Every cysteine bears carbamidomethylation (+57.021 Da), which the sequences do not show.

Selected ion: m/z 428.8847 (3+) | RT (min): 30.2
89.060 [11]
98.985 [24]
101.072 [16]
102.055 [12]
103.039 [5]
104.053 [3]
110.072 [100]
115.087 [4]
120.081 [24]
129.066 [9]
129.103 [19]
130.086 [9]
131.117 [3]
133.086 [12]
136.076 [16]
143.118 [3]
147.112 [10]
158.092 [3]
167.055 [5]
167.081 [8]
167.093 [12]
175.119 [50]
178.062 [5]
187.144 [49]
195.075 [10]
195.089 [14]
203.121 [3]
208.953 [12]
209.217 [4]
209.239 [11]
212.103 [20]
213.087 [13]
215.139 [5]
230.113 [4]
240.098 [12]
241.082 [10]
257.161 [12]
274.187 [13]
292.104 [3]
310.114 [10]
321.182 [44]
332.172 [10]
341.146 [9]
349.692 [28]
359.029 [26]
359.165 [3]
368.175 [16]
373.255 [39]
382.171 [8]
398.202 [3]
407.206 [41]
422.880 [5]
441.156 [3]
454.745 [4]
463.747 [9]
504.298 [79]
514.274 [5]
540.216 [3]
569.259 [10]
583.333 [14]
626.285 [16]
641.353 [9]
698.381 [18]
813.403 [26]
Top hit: QETLDGHMVVR
How sure: 0.99
Not ruled out: n/a
PTMs: none
Explained intensity: 70%
Observed mass: 1283.632 Da
Order not fixed by the main ion series: Q1-E2
Annotation: {"a1+": 101.072, "imm. E": 102.055, "imm. M": 104.053, "imm. H": 110.072, "y1-NH3+": 158.092, "int(GH-CO)": 167.093, "y1+": 175.119, "int(TL-CO)": 187.144, "int(GH)": 195.089, "int(TL)": 215.139, "a2+": 230.113, "b2-H2O+": 240.098, "b2-NH3+": 241.082, "y2-NH3+": 257.161, "y2+": 274.187, "int(DGH)": 310.114, "y5++": 321.182, "b3-H2O+": 341.146, "y6++": 349.692, "int(HMV)": 368.175, "y3+": 373.255, "b7-H2O++": 382.171, "y7-H2O++": 398.202, "y7++": 407.206, "prec-H2O+++": 422.880, "int(DGHM)": 441.156, "y8-H2O++": 454.745, "y8++": 463.747, "y4+": 504.298, "y9++": 514.274, "b5-H2O+": 569.259, "b6-H2O+": 626.285, "y5+": 641.353, "y6+": 698.381, "y7+": 813.403}

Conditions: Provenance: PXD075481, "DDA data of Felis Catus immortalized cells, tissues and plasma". The sample is from Felis catus. The protease here was trypsin. The instrument was Q Exactive HF, and the fragmentation method was HCD.